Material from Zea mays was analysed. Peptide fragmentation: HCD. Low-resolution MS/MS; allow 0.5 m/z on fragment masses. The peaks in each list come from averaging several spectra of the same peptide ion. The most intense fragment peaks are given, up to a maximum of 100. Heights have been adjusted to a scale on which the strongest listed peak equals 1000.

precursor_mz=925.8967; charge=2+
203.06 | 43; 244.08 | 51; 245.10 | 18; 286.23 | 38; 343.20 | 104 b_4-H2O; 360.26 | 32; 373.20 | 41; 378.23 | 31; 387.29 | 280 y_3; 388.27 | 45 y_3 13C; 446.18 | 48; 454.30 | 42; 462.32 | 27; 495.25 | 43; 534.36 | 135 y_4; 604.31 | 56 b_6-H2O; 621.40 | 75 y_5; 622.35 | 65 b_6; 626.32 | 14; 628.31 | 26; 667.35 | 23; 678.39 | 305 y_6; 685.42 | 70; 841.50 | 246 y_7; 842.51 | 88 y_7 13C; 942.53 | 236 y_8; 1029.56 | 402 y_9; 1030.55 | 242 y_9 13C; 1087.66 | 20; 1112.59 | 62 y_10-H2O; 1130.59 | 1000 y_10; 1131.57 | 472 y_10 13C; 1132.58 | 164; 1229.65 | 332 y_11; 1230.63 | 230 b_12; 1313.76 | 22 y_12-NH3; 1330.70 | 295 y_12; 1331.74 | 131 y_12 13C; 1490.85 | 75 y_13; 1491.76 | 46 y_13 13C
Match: GTSDC(cam)TVTSTYGSFPDR (0.99)
Modifications: carbamidomethylation on C5
Intensity explained: 87%
Cleavages seen: 11 of 16
Order not fixed by the main ion series: G1-D4, P15-R17